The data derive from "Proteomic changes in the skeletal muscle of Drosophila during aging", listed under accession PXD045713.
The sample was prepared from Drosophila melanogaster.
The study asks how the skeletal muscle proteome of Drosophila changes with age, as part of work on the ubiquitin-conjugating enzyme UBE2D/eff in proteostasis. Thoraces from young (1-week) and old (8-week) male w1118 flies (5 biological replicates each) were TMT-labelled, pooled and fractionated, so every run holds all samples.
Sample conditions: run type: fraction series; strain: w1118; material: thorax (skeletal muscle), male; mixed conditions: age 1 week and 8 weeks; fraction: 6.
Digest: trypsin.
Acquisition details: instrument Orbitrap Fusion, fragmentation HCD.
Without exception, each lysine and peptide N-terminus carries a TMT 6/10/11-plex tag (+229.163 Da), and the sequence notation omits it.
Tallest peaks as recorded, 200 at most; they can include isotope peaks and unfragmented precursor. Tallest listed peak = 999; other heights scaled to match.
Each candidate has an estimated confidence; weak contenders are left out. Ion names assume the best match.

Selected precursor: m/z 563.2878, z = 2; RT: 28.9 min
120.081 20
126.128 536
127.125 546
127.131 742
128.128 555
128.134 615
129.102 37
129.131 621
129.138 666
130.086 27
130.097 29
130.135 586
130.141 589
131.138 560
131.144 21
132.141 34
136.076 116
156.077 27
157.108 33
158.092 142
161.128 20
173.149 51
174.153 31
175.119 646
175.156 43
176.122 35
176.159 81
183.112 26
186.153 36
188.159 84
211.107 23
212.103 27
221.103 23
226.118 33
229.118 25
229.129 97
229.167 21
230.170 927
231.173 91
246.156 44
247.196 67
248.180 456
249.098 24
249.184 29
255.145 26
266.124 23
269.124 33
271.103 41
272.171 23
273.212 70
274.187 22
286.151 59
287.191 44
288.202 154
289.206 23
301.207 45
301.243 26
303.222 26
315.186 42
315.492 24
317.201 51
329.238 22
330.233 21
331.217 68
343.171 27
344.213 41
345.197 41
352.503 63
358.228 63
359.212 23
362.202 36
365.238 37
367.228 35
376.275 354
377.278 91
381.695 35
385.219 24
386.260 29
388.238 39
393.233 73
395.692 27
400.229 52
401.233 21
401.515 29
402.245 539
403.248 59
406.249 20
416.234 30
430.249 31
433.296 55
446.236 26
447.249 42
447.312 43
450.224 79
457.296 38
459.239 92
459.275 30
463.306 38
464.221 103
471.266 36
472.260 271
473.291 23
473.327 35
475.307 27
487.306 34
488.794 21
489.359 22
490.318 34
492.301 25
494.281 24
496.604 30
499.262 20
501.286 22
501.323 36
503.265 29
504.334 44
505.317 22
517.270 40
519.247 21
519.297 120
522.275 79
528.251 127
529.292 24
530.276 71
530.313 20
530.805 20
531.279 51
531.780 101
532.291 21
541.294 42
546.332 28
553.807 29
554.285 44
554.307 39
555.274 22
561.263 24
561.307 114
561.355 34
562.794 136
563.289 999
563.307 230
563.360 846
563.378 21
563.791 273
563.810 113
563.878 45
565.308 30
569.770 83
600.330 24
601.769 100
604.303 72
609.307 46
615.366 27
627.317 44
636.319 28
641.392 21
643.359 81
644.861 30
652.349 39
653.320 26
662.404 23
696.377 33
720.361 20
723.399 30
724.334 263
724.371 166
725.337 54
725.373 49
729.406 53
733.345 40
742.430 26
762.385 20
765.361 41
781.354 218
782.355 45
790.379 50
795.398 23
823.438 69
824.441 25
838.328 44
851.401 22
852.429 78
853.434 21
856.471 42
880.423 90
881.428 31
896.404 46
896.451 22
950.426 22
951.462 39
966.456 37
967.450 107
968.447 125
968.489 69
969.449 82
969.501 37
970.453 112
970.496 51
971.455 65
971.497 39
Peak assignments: {"175.119": "y1", "246.156": "y2", "402.245": "y4", "517.270": "y5", "604.303": "y6", "733.345": "y7", "393.233": "b1", "522.275": "b2", "609.307": "b3", "724.334": "b4", "781.354": "b5", "880.423": "b6", "951.462": "b7", "157.108": "y1-H2O", "158.092": "y1-NH3", "229.129": "y2-NH3", "385.219": "y4-NH3", "499.262": "y5-H2O", "365.238": "a1", "494.281": "a2", "852.429": "a6", "554.285": "prec-H2O++", "563.289": "prec++", "136.076": "Imm-Y", "230.170": "tag ion", "126.128": "tag reporter", "127.125": "tag reporter", "127.131": "tag reporter", "128.128": "tag reporter", "128.134": "tag reporter", "129.131": "tag reporter", "129.138": "tag reporter", "130.135": "tag reporter", "130.141": "tag reporter", "131.138": "tag reporter", "131.144": "tag reporter", "132.141": "tag reporter 13C", "176.122": "y1 13C", "231.173": "tag ion 13C", "403.248": "y4 13C", "725.337": "b4 13C", "782.355": "b5 13C", "853.434": "a6 13C", "881.428": "b6 13C"}
Best candidate: YESDGVAR, probability 99%
Mods: only the fixed ones
Molecular formula: C45[13C]4H77N12[15N]O17
Calculated monoisotopic mass: 1124.5665 Da
Precursor error: -4.8 ppm
Bond coverage: 7 of 7
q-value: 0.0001
Neutral mass: 1124.561 Da
Residues the ladder does not order: none